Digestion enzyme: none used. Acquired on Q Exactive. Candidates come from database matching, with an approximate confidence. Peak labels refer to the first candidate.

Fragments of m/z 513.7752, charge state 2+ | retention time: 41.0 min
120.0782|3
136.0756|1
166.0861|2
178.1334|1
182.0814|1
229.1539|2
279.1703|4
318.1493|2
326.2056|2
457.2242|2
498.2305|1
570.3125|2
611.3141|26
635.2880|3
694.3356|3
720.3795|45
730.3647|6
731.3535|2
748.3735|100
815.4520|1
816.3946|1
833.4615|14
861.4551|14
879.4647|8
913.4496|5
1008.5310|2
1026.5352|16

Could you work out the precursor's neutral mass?
1025.536 Da, which is the difference m/z − 1.00728 multiplied by 2.

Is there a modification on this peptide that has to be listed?
The answer is no.

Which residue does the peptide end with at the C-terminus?
F, phenylalanine.

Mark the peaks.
{"120.0782": "immonium F", "166.0861": "y1", "279.1703": "y2", "457.2242": "y7++", "498.2305": "int PRED", "611.3141": "b5", "635.2880": "int PREDH", "720.3795": "a6", "730.3647": "b6-H2O", "731.3535": "b6-NH3", "748.3735": "b6", "816.3946": "y6", "833.4615": "a7", "861.4551": "b7", "913.4496": "y7", "1026.5352": "precursor"}

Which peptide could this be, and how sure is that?
#1 LPREDHLF: 0.99

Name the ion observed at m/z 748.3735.
The signal at m/z 748.3735 is annotated b6: the first 6 residues (LPREDH), charge 1+.

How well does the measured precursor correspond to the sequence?
The computed m/z is 513.7720; the error is therefore +6.2 ppm.

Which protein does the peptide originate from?
HLA class II histocompatibility antigen, DR alpha chain (HLA-DRA, P01903), residues 163 to 170.

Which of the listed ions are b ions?
b5, b6 and b7.